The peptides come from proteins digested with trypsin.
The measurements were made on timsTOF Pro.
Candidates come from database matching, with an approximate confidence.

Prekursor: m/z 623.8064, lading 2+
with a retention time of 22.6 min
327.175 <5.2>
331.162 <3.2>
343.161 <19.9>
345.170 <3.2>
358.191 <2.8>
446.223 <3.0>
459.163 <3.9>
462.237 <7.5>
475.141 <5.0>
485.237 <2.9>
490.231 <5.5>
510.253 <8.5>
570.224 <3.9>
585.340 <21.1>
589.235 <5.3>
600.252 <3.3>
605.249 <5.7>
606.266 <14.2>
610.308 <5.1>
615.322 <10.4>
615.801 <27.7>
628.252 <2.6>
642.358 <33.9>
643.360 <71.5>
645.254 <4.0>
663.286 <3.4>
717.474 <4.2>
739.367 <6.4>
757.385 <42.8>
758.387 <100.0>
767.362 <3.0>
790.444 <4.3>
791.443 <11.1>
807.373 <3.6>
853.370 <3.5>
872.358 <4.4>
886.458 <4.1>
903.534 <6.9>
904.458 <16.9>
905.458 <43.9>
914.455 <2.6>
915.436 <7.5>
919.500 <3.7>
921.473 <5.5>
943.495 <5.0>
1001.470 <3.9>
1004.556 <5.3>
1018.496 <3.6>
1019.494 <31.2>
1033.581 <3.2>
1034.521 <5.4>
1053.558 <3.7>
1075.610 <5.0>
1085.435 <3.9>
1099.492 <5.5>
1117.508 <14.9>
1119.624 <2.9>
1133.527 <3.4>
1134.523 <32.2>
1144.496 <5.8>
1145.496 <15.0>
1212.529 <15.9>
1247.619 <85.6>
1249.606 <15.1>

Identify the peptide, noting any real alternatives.
- LDNFDGPEIAR | 99%

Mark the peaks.
585.340 y5 | 642.358 y6 | 757.385 y7 | 904.458 y8 | 1018.496 y9 | 1133.527 y10 | 343.161 b3 | 490.231 b4 | 605.249 b5 | 1001.470 b9 | 739.367 y7-H2O | 645.254 b6-NH3 | 462.237 a4

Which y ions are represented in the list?
y5, y6, y7, y8, y9 and y10.